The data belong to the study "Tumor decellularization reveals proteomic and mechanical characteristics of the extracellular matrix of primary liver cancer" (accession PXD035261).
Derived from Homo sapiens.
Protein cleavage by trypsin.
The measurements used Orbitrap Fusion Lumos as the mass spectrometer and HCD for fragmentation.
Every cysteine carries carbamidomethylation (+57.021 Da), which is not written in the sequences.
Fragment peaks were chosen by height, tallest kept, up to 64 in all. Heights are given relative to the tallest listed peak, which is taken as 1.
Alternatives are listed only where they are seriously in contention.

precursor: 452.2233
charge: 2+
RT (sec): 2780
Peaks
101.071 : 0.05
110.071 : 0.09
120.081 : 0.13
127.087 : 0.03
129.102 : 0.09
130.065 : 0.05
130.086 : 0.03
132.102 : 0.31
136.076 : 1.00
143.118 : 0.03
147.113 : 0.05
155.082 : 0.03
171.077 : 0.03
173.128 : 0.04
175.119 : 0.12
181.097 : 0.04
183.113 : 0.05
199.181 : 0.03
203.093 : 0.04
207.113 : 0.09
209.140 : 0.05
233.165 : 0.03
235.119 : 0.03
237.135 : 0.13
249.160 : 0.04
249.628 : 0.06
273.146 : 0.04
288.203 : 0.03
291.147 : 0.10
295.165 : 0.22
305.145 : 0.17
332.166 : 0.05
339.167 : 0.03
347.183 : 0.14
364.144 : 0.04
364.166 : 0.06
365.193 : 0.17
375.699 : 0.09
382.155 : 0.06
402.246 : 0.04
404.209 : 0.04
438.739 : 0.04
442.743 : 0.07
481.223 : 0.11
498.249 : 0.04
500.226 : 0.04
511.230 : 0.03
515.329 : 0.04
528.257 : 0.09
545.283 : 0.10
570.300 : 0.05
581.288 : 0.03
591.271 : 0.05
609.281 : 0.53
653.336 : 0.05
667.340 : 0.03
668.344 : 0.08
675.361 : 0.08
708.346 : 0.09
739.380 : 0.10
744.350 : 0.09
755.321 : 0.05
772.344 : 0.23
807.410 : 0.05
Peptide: M[Oxidation]PHVQYI (prob. 75%); else MP[Oxidation]HVQYI (prob. 15%)
Same sequence; the site is what is uncertain.
Source protein: Metalloproteinase inhibitor 3 (TIMP3, P35625); Protein positions: 76-82; Taxon: Homo sapiens
Fragment ions for the first candidate: 132.102 (y1); 295.165 (y2); 382.155 (b3); 481.223 (b4); 609.281 (b5); 305.145 (b5²⁺); 772.344 (b6); 739.380 (y6-NH3); 181.097 (b2-CH4SO); 364.144 (b3-H2O); 545.283 (b5-CH4SO); 591.271 (b5-H2O); 708.346 (b6-CH4SO); 755.321 (b6-NH3); 581.288 (a5); 744.350 (a6); 209.140 (int HV-CO); 235.119 (int PH); 237.135 (int HV); 365.193 (int HVQ); 528.257 (int HVQY); 101.071 (Imm-Q); 110.071 (Imm-H); 136.076 (Imm-Y)